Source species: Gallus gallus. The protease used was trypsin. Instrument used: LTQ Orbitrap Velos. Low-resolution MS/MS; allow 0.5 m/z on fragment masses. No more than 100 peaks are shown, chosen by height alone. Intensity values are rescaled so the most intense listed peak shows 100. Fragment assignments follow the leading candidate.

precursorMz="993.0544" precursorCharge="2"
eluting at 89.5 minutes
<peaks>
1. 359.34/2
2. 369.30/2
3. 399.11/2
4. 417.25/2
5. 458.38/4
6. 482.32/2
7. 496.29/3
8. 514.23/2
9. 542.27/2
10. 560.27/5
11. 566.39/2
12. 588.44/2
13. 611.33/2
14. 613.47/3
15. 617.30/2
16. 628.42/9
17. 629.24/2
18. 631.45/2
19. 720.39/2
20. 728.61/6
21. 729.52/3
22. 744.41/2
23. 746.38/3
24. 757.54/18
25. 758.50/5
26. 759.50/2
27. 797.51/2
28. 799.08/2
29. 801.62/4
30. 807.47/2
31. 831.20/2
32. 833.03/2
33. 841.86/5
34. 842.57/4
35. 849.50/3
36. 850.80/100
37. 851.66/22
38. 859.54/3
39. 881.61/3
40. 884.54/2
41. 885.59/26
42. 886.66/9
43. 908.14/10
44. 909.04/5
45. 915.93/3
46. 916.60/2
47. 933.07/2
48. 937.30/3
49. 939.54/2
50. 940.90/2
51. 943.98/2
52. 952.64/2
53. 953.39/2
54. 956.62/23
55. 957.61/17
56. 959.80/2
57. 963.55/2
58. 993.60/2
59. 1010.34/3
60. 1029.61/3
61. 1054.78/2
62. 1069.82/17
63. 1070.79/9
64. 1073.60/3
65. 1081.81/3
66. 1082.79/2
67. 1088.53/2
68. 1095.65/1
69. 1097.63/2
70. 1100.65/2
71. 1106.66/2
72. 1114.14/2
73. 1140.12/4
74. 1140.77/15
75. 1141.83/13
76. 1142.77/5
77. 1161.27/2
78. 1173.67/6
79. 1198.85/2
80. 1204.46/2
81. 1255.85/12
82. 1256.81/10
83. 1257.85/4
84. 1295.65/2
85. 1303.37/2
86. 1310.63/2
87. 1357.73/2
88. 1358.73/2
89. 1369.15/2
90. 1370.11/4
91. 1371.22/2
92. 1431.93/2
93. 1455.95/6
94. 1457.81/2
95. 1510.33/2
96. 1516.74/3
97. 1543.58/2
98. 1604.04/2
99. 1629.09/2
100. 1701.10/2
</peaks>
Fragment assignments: 359.34 = y3; 458.38 = y4; 628.42 = y6; 757.54 = y7; 885.59 = y8; 956.62 = y9; 1069.82 = y10; 1140.77 = y11; 1255.85 = y12; 1455.95 = y14; 728.61 = y14++; 850.80 = y16++; 908.14 = y17++; 617.30 = b6; 916.60 = b9; 1029.61 = b10; 1100.65 = b11; 1357.73 = b13; 939.54 = y9-NH3; 629.24 = y6 isotope; 758.50 = y7 isotope; 886.66 = y8 isotope; 957.61 = y9 isotope; 1070.79 = y10 isotope; 1141.83 = y11 isotope; 1256.81 = y12 isotope
Proposed sequence: GIDPFSLDALAKEGIVALR
Confidence: 99%
Modified residues: none | Calculated monoisotopic mass: 1984.0993 Da | Precursor mass error: -2.6 ppm | Matched intensity: 62%